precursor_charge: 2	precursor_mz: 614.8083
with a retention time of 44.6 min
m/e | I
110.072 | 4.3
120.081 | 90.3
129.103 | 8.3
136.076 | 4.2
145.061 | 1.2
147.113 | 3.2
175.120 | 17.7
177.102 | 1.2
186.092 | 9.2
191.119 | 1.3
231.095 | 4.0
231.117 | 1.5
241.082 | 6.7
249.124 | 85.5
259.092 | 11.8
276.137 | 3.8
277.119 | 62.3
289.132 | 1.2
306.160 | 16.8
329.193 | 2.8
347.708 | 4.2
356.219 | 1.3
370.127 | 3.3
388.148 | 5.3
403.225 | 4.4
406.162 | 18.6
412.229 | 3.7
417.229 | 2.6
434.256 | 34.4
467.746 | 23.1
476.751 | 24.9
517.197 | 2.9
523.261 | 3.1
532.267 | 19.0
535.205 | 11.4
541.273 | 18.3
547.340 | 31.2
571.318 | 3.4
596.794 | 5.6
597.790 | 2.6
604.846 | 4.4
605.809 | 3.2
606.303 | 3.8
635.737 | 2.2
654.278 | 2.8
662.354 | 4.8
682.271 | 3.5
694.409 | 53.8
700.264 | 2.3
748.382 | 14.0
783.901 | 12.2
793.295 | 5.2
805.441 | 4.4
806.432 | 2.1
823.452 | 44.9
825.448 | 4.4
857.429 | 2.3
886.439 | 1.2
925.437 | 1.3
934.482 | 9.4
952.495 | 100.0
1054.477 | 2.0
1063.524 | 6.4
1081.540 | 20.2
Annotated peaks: imm. F 120.08, y1 175.12, internal-EE-H2O 241.08, a2 249.12, internal-EE 259.09, b2 277.12, y2-NH3 289.13, y2 306.16, y5++ 347.71, b3-H2O 388.15, y6-H2O++ 403.23, b3 406.16, y6++ 412.23, y3-NH3 417.23, y3 434.26, y7-H2O++ 467.75, y7++ 476.75, b4-H2O 517.20, y8-H2O++ 532.27, b4 535.21, y8++ 541.27, y4 547.34, a5 654.28, b5 682.27, y5 694.41, y6-H2O 805.44, y6-NH3 806.43, y6 823.45, y7-H2O 934.48, y7 952.50, y8-H2O 1063.52, y8 1081.54
Match: FEEEFIKMR
Probability: 99%
Modified residues: none
Calculated monoisotopic mass: 1227.5958 Da
Matched intensity: 85%
Protein: Sorting nexin-9 (SNX9, Q9Y5X1)
Position in protein: 319-327
Protein's organism: Homo sapiens
Precursor neutral mass: 1227.602 Da

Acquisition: Source organism: Homo sapiens. Proteins were cut into peptides with trypsin. The technique used to fragment the peptides was HCD.